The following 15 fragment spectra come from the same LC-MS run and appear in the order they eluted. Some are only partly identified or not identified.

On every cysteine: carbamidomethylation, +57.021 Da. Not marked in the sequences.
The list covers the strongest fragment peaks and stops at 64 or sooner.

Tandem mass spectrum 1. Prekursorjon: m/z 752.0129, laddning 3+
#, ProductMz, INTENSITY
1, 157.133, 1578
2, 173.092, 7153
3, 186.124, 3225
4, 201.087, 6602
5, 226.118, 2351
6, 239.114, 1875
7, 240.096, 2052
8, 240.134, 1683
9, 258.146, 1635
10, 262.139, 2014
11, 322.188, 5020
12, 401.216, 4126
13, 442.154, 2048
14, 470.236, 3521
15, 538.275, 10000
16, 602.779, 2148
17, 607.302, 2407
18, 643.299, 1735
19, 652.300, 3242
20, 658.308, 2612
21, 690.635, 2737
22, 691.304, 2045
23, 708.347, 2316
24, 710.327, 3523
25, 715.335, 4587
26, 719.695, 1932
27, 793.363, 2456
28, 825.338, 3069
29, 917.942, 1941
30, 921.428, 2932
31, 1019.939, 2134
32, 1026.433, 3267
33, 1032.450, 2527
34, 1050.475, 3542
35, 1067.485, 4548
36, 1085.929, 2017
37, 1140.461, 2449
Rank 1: ALHTCS[Phospho]PTKKEQGEASSSQK (likely, 65%) / ALHTCSPT[Phospho]KKEQGEASSSQK (unlikely, 20%) / none of these (unlikely, 15%)
The site of the modification is ambiguous.
Ion assignments for the leading candidate:
157.133: a2
173.092: y3-NH3^2+
258.146: y2-NH3
322.188: b3
602.779: b10^2+
607.302: y6
652.300: b6-H3PO4
658.308: b11-H2O^2+
690.635: y18^3+
793.363: y8
917.942: y17-H3PO4^2+
921.428: y9
1026.433: y18-H2O^2+
1032.450: y10-H2O
1050.475: y10

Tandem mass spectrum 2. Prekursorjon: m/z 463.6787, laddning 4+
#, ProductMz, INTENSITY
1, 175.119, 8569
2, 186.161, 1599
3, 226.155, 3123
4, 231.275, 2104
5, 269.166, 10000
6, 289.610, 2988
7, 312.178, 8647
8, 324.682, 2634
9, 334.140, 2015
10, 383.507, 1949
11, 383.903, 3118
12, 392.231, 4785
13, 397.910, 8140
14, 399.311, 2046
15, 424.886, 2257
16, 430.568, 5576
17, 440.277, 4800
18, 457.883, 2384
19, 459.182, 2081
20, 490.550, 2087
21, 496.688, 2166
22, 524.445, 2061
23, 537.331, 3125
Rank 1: M[Oxidation]HDSHLS[Phospho]S[Phospho]DEPKHR (unlikely, 30%) / M[Oxidation]HDS[Phospho]HLSS[Phospho]DEPKHR (unlikely, 30%) / M[Oxidation]HDS[Phospho]HLS[Phospho]SDEPKHR (unlikely, 30%)
The site of the modification is ambiguous.
Ion assignments for the leading candidate:
175.119: y1
226.155: int(PK)
269.166: y4^2+
312.178: y2
324.682: y5-H2O^2+
440.277: y3
537.331: y4

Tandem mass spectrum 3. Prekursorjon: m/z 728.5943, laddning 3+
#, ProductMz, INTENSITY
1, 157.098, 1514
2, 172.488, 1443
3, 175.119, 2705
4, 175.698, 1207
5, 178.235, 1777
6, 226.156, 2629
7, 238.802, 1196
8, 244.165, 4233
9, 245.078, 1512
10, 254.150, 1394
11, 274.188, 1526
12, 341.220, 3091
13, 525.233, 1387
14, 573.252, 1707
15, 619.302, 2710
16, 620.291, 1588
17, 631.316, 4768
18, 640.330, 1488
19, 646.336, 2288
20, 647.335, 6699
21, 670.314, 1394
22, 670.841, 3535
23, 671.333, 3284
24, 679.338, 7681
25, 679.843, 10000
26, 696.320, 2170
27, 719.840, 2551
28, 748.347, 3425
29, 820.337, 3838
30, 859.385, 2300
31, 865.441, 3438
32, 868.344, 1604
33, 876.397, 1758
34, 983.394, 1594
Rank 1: RADS[Phospho]ES[Phospho]EEDEQESEEVR (probable, 90%)
PTMs: phosphorylation on S4 and phosphorylation on S6 | Calculated mass: 2182.7577 Da | Bonds covered: 5 of 16 | Residues the ladder does not order: R1-E10, S13-E15
Ion assignments:
175.119: y1
274.188: y2
619.302: y5
748.347: y6
859.385: y7-NH3
876.397: y7

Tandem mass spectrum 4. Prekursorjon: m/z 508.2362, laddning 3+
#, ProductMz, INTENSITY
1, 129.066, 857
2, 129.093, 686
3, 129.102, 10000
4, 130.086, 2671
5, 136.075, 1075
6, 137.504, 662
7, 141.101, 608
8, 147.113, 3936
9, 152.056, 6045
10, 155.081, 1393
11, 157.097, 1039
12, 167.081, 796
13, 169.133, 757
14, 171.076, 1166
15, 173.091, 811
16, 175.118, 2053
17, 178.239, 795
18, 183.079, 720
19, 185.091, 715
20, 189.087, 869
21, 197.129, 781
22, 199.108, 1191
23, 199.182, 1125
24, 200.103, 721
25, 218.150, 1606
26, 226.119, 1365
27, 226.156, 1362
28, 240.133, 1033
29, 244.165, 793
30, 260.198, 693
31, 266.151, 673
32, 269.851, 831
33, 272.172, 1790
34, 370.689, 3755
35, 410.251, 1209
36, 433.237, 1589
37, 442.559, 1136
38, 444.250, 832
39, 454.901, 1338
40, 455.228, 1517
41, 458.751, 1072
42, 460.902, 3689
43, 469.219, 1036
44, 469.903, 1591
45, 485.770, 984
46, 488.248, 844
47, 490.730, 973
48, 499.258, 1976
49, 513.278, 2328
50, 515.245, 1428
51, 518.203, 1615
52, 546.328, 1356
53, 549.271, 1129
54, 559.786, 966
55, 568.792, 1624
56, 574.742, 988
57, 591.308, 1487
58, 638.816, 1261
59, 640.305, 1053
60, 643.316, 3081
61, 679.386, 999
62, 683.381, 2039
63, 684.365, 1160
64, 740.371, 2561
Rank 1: TST[Phospho]QENVHLSQAK (possible, 45%) / TS[Phospho]TQENVHLSQAK (possible, 40%) / T[Phospho]STQENVHLSQAK (unlikely, 15%)
The site of the modification is ambiguous.
Ion assignments for the leading candidate:
129.102: y1-H2O
130.086: y1-NH3
147.113: y1
171.076: b2-H2O
189.087: b2
218.150: y2
433.237: y4
513.278: y9^2+
546.328: y5
568.792: y10-NH3^2+
683.381: y6

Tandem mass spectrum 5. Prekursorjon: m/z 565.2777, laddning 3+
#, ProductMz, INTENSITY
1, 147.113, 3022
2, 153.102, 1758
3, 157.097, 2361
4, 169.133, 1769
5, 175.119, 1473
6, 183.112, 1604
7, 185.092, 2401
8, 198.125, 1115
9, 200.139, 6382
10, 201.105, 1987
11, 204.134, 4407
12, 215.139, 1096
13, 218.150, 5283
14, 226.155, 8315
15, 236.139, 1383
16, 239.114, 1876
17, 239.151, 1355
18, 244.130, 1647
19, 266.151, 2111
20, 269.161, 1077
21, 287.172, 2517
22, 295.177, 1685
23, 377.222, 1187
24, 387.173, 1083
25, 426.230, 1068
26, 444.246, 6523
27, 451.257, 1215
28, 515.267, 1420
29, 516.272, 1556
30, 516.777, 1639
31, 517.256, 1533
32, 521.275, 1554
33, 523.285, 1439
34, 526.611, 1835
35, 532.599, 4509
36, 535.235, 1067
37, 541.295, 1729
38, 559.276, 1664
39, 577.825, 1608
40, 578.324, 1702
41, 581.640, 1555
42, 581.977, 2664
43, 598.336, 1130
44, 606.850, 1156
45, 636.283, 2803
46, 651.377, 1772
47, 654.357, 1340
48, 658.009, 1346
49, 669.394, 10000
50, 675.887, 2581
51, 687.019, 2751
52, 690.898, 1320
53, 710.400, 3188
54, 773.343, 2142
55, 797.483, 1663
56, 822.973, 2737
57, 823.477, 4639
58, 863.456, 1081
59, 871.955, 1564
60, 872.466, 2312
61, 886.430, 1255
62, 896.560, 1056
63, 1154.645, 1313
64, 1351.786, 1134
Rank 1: GTQKS[Phospho]IIIHTSEDGK (likely, 65%) / GT[Phospho]QKSIIIHTSEDGK (unlikely, 20%)
The site of the modification is ambiguous.
Ion assignments for the leading candidate:
147.113: y1
204.134: y2
387.173: y7^2+
535.235: y5
559.276: parent-H2O^3+
636.283: y6
773.343: y7
886.430: y8

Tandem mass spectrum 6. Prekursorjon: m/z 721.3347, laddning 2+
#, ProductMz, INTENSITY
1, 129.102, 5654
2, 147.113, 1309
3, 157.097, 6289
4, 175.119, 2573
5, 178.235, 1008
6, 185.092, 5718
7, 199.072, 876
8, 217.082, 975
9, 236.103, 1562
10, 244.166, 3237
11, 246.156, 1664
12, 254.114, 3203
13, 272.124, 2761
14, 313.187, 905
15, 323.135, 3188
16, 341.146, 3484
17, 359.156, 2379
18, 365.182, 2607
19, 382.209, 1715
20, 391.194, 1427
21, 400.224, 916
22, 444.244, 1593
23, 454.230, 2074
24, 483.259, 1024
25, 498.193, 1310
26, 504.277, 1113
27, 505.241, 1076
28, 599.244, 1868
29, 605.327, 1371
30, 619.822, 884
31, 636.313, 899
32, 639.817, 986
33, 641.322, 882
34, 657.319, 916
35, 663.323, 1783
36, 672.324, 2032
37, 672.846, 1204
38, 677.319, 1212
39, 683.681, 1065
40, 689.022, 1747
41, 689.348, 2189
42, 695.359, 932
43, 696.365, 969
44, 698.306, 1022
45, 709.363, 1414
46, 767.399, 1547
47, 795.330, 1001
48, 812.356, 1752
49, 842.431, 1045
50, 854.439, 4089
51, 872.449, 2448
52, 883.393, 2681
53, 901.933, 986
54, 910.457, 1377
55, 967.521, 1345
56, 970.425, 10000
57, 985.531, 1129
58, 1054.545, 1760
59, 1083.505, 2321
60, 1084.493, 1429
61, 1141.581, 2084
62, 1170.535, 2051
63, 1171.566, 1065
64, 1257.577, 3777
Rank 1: SPSSLSANVTSS[Phospho]PK (probable, 90%) / SPSSLSANVTS[Phospho]SPK (unlikely, 5%)
The site of the modification is ambiguous.
PTMs: phosphorylation on S12 | Calculated mass: 1440.6498 Da | Bonds covered: 11 of 13 | Residues the ladder does not order: S1-P2, S11-S12
Ion assignments for the leading candidate:
129.102: y1-H2O
147.113: y1
157.097: a2
185.092: b2
244.166: y2
254.114: b3-H2O
272.124: b3
313.187: y3-H3PO4
341.146: b4-H2O
359.156: b4
400.224: y4-H3PO4
454.230: b5-H2O
498.193: y4
599.244: y5
698.306: y6
795.330: y7-NH3
812.356: y7
872.449: y9-H3PO4
883.393: y8
970.425: y9
985.531: y10-H3PO4
1083.505: y10
1170.535: y11
1257.577: y12

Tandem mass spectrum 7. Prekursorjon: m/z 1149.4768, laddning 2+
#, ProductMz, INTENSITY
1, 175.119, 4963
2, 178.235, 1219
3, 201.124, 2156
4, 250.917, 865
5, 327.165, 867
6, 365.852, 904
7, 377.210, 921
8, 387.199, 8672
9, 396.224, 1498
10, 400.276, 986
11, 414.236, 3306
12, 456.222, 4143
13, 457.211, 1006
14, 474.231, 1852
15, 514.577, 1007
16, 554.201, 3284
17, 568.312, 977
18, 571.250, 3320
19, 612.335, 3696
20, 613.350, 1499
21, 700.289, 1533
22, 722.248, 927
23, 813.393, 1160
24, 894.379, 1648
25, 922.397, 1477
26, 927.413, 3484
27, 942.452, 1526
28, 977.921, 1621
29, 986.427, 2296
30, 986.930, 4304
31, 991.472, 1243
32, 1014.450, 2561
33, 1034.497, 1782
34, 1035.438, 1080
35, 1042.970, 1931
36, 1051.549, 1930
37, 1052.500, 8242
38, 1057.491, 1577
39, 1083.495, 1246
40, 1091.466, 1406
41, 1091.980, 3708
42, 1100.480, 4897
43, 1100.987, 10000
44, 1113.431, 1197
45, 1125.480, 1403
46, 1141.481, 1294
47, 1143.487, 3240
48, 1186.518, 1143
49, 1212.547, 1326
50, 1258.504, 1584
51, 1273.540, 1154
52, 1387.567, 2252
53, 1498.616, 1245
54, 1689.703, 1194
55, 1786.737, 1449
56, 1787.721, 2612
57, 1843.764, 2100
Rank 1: DLKGPSSQEDESGGLEDS[Phospho]PDR (confident, 99%)
PTMs: phosphorylation on S18 | Calculated mass: 2296.9333 Da | Bonds covered: 10 of 20 | Residues the ladder does not order: K3-G4, P5-E9, G13-D17, P19-D20
Ion assignments:
175.119: y1
201.124: a2
387.199: y3
396.224: b4-H2O
414.236: b4
456.222: y4-H3PO4
554.201: y4
571.250: y5-H3PO4
700.289: y6-H3PO4
922.397: y18-H3PO4^2+
927.413: y9-H3PO4
942.452: b9
986.427: y19-H3PO4^2+
986.930: y19-H3PO4^2+ M+1
1014.450: y10-H3PO4
1035.438: y19^2+
1042.970: y20-H3PO4^2+
1057.491: b10
1091.980: y20^2+
1100.480: parent-H3PO4^2+
1100.987: parent-H3PO4^2+ M+1
1143.487: y11-H3PO4
1186.518: b11
1258.504: y12-H3PO4
1273.540: b12
1387.567: y13-H3PO4
1689.703: y16-H3PO4
1786.737: y17-H3PO4
1843.764: y18-H3PO4

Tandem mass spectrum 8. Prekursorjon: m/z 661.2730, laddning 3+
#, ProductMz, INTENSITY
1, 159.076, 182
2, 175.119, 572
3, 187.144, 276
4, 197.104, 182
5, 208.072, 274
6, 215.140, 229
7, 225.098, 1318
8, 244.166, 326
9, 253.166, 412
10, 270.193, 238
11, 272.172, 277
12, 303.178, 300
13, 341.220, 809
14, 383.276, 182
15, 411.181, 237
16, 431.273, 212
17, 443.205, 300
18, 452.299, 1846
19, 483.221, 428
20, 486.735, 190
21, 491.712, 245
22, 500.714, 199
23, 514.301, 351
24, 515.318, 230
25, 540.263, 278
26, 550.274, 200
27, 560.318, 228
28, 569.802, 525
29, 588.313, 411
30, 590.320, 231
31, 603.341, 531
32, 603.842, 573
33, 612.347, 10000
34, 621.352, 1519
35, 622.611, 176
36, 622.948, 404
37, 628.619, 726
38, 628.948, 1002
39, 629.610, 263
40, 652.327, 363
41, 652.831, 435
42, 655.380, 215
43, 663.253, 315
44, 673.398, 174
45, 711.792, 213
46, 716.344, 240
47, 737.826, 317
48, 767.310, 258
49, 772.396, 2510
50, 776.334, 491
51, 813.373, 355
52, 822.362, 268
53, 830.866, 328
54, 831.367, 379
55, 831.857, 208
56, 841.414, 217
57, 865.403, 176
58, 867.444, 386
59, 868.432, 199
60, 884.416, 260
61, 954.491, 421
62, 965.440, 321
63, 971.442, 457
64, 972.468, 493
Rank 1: [Gln->pyro-Glu]-QGGGDHQIHSAS[Phospho]DDEIPR (likely, 80%) / [Gln->pyro-Glu]-QGGGDHQIHS[Phospho]ASDDEIPR (unlikely, 10%)
The site of the modification is ambiguous.
Ion assignments for the leading candidate:
175.119: y1
208.072: b3-H2O
272.172: y2
491.712: b10-H2O^2+
500.714: b10^2+
514.301: y4
628.619: parent-H3PO4^3+
628.948: parent-H3PO4^3+ M+1
663.253: b7
776.334: b8
813.373: y7-H3PO4
884.416: y8-H3PO4
971.442: y9-H3PO4

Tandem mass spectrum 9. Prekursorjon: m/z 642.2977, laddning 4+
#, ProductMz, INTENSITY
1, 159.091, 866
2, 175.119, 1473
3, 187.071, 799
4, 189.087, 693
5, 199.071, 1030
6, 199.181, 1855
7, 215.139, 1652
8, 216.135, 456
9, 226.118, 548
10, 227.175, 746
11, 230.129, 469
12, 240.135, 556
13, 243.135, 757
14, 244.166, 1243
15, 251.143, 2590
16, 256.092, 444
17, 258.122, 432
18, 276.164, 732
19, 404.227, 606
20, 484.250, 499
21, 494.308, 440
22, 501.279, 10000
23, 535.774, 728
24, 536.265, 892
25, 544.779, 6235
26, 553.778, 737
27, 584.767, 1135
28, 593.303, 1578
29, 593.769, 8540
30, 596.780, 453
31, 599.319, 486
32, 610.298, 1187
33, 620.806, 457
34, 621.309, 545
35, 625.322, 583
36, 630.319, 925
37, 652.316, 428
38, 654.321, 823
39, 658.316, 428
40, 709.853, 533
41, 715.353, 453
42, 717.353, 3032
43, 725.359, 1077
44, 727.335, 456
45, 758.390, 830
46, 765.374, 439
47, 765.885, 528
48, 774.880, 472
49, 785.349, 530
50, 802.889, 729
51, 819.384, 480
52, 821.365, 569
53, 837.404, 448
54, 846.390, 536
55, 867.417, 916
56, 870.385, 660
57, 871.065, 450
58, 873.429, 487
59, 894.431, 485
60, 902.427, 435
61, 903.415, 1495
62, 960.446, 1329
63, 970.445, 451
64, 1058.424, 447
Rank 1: IISAHGCKVDNSS[Phospho]LTGESEPQTR (unlikely, 30%) / IISAHGCKVDNS[Phospho]SLTGESEPQTR (unlikely, 25%) / IISAHGCKVDNSSLT[Phospho]GESEPQTR (unlikely, 15%) / IIS[Phospho]AHGCKVDNSSLTGESEPQTR (unlikely, 15%)
The site of the modification is ambiguous.
Ion assignments for the leading candidate:
175.119: y1
199.181: a2
227.175: b2
251.143: y4^2+
276.164: y2
404.227: y3
484.250: y4-NH3
501.279: y4
630.319: y5
717.353: y6
846.390: y7
903.415: y8

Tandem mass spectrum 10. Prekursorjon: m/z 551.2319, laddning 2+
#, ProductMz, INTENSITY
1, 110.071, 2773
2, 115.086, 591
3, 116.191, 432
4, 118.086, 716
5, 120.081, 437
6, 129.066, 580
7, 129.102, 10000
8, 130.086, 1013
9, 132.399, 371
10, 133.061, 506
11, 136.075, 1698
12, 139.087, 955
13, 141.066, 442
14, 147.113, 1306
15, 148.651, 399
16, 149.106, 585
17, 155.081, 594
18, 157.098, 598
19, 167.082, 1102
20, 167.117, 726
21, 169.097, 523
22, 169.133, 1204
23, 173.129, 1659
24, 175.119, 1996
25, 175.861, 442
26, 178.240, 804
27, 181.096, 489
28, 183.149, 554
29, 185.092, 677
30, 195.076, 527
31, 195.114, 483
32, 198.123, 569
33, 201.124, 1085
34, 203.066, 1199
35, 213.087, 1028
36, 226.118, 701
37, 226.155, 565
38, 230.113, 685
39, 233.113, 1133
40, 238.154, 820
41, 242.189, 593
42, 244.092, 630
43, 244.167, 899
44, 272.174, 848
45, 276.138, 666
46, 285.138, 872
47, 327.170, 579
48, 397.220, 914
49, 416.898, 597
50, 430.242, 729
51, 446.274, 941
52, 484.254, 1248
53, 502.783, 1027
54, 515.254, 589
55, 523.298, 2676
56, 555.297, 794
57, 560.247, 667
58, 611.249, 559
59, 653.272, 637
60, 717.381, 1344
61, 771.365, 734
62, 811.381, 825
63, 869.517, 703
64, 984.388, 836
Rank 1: KM[Oxidation]PS[Phospho]IESDV (likely, 80%) / KM[Oxidation]PSIES[Phospho]DV (unlikely, 10%)
The site of the modification is ambiguous.
Ion assignments for the leading candidate:
118.086: y1
233.113: y2
276.138: b2
555.297: b5-H3PO4
653.272: b5
771.365: b7-H3PO4

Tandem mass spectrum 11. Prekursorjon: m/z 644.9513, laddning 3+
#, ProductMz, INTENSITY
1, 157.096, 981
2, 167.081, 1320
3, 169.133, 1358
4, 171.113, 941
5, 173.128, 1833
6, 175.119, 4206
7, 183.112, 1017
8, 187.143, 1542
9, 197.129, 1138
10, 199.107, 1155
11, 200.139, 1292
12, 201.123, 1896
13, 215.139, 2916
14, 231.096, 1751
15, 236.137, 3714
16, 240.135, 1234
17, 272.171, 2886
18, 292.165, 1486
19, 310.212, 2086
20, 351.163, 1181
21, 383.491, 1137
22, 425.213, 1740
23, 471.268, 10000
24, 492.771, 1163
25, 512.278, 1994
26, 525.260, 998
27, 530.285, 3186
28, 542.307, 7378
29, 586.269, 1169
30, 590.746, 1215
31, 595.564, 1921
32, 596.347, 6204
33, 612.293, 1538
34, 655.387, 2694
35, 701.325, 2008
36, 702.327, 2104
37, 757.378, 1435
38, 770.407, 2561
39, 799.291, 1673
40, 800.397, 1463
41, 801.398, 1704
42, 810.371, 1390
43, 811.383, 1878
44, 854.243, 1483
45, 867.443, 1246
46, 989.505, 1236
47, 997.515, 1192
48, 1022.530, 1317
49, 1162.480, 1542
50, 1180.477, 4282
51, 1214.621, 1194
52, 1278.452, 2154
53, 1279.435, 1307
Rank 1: HSSLPTES[Phospho]DEDIAPAQR (possible, 50%) / HSSLPT[Phospho]ESDEDIAPAQR (unlikely, 35%) / none of these (unlikely, 15%)
The site of the modification is ambiguous.
Ion assignments for the leading candidate:
175.119: y1
236.137: y4^2+
240.135: int(APA)
425.213: b4
471.268: y4
542.307: y5
590.746: b11-H3PO4^2+
612.293: parent-H3PO4^3+
655.387: y6
770.407: y7
1180.477: b11-H3PO4
1278.452: b11

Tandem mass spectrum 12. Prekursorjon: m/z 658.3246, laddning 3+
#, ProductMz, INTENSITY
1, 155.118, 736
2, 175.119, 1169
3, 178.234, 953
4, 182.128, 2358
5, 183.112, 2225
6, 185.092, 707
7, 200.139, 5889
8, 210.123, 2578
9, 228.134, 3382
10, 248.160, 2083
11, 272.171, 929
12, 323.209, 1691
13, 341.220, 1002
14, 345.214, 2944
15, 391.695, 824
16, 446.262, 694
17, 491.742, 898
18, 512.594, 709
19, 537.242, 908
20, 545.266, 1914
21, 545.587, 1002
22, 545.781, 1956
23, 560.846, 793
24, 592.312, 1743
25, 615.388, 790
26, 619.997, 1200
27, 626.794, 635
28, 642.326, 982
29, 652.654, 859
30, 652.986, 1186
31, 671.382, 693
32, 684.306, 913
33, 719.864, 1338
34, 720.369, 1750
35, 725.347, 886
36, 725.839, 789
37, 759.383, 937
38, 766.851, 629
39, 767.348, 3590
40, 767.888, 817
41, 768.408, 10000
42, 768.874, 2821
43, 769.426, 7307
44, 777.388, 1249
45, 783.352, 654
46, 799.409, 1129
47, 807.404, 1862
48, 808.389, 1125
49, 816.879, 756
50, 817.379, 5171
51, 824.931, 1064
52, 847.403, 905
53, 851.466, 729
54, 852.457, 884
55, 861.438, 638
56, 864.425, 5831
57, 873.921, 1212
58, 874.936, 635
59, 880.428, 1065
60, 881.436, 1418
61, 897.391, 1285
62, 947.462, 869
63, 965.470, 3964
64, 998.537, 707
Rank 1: QVLPSGASHFT[Phospho]PPQTPTK (likely, 80%) / QVLPSGAS[Phospho]HFTPPQTPTK (unlikely, 5%) / none of these (unlikely, 15%)
The site of the modification is ambiguous.
Ion assignments for the leading candidate:
200.139: a2
210.123: b2-H2O
228.134: b2
248.160: y2
323.209: b3-H2O
341.220: b3
345.214: y3
446.262: y4
537.242: int(PSGASH)
652.654: parent-NH3^3+
652.986: parent-NH3^3+ M+1
671.382: y6
767.888: y15-H3PO4^2+
816.879: y15^2+
851.466: y8-H3PO4
864.425: y16-H2O^2+
998.537: y9-H3PO4

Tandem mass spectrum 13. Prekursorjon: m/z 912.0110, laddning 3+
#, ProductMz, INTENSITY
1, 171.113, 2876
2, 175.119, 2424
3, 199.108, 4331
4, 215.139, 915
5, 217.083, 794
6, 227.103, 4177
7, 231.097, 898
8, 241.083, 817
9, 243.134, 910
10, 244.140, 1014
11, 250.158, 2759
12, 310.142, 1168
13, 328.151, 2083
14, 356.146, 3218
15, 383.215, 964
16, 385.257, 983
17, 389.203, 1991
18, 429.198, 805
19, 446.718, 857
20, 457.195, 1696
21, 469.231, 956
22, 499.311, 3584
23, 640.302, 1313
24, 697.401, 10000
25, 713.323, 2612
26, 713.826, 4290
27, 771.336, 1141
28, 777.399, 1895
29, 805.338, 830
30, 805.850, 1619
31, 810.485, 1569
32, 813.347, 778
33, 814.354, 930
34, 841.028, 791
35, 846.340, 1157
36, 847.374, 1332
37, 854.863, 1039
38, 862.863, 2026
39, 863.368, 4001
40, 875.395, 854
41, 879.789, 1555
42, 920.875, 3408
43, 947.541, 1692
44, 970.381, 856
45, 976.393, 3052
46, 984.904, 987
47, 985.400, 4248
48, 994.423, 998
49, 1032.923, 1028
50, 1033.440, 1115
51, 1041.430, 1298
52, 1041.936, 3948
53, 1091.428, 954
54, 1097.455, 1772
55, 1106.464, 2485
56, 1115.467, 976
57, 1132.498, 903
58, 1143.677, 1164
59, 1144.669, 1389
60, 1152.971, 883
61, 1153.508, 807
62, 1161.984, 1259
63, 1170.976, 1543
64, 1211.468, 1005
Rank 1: TPEELEDDS[Phospho]DFEQEDYDVRS[Phospho]R (confident, 99%)
PTMs: phosphorylation on S9 and phosphorylation on S20 | Calculated mass: 2733.0004 Da | Bonds covered: 5 of 20 | Residues the ladder does not order: T1-P2, L5-D7, D8-S20
Ion assignments:
171.113: a2
175.119: y1
199.108: b2
244.140: y2-H3PO4
250.158: y4-H3PO4^2+
310.142: b3-H2O
328.151: b3
356.146: int(PEE)
389.203: y6-H3PO4^2+
429.198: a4
446.718: y7-H3PO4^2+
457.195: b4
469.231: int(PEEL)
499.311: y4-H3PO4
713.323: y11-H3PO4^2+
713.826: y11-H3PO4^2+ M+1
777.399: y6-H3PO4
814.354: b7

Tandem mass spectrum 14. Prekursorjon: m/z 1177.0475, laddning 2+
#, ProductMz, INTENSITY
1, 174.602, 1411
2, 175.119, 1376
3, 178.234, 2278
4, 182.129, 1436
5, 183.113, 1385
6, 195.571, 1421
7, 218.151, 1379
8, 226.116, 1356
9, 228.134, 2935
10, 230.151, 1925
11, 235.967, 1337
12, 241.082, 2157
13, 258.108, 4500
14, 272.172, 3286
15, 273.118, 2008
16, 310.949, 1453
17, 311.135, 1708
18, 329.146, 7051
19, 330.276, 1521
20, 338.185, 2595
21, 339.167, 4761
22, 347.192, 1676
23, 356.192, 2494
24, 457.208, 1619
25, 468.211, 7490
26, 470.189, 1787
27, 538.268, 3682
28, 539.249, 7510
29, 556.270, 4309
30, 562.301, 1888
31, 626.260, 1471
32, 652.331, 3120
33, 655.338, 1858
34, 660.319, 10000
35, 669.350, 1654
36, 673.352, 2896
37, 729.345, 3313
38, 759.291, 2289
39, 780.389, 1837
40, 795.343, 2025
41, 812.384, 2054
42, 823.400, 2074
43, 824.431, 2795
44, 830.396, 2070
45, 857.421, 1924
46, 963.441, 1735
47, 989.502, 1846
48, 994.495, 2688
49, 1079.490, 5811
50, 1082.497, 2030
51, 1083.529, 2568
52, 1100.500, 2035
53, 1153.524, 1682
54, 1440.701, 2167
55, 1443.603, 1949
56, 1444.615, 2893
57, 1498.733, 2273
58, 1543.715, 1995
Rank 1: QVQEAIAGISSAAQATS[Phospho]PTDEAK (probable, 85%) / none of these (unlikely, 15%)
PTMs: phosphorylation on S17 | Calculated mass: 2352.0846 Da | Bonds covered: 8 of 22 | Residues the ladder does not order: Q1-V2, E4-A5, A7-I9, S10-S17, P18-D20, A22-K23
Ion assignments:
218.151: y2
228.134: b2
258.108: int(QE)
311.135: int(QEA-H2O)
329.146: int(QEA)
338.185: b3-H2O
339.167: b3-NH3
347.192: y3
356.192: b3
468.211: b4-NH3
538.268: b5-H2O
539.249: b5-NH3
556.270: b5
626.260: y12-H2O^2+
652.331: b6-NH3
660.319: y6
669.350: b6
729.345: y7-H3PO4
780.389: b8-NH3
830.396: y8-H3PO4
1443.603: y14
1444.615: y14 M+1

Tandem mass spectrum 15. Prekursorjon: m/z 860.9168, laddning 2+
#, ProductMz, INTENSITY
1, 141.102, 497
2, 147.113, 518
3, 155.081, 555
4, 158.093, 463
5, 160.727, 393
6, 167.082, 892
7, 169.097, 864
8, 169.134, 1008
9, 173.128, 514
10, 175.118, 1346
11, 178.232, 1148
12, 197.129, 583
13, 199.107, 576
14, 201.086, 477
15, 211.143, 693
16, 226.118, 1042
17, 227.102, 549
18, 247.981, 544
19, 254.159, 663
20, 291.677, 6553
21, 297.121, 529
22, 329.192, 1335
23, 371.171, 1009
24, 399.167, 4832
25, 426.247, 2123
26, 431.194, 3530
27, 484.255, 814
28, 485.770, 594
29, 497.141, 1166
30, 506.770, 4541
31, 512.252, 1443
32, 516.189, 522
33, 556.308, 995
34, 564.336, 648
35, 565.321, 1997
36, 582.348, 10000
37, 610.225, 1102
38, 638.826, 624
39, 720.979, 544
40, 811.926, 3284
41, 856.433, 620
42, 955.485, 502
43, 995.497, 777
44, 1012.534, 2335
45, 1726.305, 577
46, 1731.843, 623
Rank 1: [Gln->pyro-Glu]-QFS[Phospho]ALVPAFDPRPGR (probable, 90%)
PTMs: cyclisation to pyroglutamate on the N-terminus and phosphorylation on S3 | Calculated mass: 1719.8134 Da | Bonds covered: 6 of 14 | Residues the ladder does not order: Q1-A4, P7-D10, P11-R12, P13-G14
Ion assignments:
141.102: int(PA-CO)
155.081: int(PG)
158.093: y1-NH3
169.097: int(PA)
169.134: int(VP-CO)
175.118: y1
197.129: int(VP)
254.159: int(PR)
329.192: y3
399.167: b4-H3PO4
431.194: int(PAFD)
497.141: b4
506.770: y9^2+
512.252: b5-H3PO4
556.308: y10^2+
565.321: y5-NH3
582.348: y5
610.225: b5
811.926: parent-H3PO4^2+
995.497: y9-NH3
1012.534: y9

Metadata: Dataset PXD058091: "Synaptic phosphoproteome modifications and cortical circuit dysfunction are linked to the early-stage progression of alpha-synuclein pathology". The sample was sourced from Mus musculus. Conditions of this sample: strain: C57; material: sensorimotor cortex homogenate; treatment: monomeric alpha-synuclein (control); time: 3 months post-injection; extract: phosphopeptide enrichment (PolyMAC). Digestion: trypsin. Fragmentation by HCD; spectra measured on Orbitrap Fusion Lumos.